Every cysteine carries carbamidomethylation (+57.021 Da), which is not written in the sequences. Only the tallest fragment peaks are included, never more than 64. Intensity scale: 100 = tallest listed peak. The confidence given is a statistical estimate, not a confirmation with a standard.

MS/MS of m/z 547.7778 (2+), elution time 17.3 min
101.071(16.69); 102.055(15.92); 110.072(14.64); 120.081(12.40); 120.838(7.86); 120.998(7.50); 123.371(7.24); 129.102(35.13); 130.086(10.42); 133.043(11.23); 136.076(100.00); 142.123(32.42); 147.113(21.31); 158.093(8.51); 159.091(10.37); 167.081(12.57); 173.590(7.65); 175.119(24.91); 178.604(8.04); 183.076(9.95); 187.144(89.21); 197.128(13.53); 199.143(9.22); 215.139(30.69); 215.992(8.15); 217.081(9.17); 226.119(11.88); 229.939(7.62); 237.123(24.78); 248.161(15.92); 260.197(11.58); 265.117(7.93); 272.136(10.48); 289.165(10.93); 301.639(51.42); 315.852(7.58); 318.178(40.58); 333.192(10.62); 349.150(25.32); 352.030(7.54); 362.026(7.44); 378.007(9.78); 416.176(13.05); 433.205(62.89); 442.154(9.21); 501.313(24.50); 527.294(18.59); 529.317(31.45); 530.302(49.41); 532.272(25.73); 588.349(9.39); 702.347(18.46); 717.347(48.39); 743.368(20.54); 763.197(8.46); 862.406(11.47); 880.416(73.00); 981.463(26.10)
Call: ITYGQVDGNK
Probability correct: 0.99
Lower-ranked matches: none found
Modifications: none
Theoretical neutral mass: 1093.5404 Da
Precursor mass error: +0.6 ppm
Matched intensity: 54%
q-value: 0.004
Observed mass: 1093.541 Da
Residues the ladder does not order: G4-Q5, G8-N9
Annotated peaks: 101.071 = imm(Q); 129.102 = y1-H2O; 130.086 = y1-NH3; 136.076 = imm(Y); 147.113 = y1; 187.144 = a2; 197.128 = b2-H2O; 215.139 = b2; 237.123 = internal TY-CO; 265.117 = internal TY; 318.178 = y3; 349.150 = internal YGQ; 416.176 = y4-NH3; 433.205 = y4; 532.272 = y5; 717.347 = y7; 862.406 = y8-H2O; 880.416 = y8; 981.463 = y9

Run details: The protease used was trypsin. The instrument was Q Exactive HF-X, and the fragmentation method was HCD.